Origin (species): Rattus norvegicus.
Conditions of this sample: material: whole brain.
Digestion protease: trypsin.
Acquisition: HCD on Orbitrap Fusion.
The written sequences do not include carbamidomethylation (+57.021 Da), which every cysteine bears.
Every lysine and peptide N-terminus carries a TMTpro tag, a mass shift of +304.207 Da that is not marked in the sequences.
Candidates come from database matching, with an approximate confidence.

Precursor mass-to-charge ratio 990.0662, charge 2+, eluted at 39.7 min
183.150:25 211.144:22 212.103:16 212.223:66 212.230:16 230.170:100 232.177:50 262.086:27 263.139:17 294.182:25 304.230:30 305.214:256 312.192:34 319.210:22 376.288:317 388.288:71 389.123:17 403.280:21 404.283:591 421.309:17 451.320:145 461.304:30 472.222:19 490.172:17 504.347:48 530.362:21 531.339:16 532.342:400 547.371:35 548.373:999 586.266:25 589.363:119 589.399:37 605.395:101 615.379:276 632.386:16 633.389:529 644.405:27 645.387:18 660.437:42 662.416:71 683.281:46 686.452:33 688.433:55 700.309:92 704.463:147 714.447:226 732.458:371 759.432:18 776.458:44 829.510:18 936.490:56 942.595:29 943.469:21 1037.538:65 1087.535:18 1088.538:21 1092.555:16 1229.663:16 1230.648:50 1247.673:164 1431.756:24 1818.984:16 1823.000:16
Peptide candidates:
* VQTVPLTCNNPK (99%)
Mods: only the fixed ones | Molecular formula: C74[13C]14H149N19[15N]4O25S | Monoisotopic mass: 1978.1167 Da | Error: +0.6 ppm | Bonds covered: 11 of 11 | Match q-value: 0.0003 | Measured neutral mass: 1978.118 Da
Identified fragments: 183.150 = internal PL-CO, 211.144 = internal PL, 212.103 = internal NP, 262.086 = internal TC, 294.182 = internal PLT-H2O, 305.214 = tag ion, 312.192 = internal PLT, 376.288 = a1, 389.123 = internal CNN, 404.283 = b1, 451.320 = y1, 472.222 = internal PLTC, 490.172 = internal TCNN, 504.347 = a2, 530.362 = y2-H2O, 532.342 = b2, 548.373 = y2, 586.266 = internal PLTCN, 605.395 = a3, 615.379 = b3-H2O, 633.389 = b3, 644.405 = y3-H2O, 645.387 = y3-NH3, 662.416 = y3, 700.309 = internal PLTCNN, 704.463 = a4, 714.447 = b4-H2O, 732.458 = b4, 759.432 = y4-NH3, 776.458 = y4, 829.510 = b5, 936.490 = y5, 942.595 = b6, 1037.538 = y6, 1229.663 = y8-H2O, 1230.648 = y8-NH3, 1247.673 = y8, 1431.756 = b10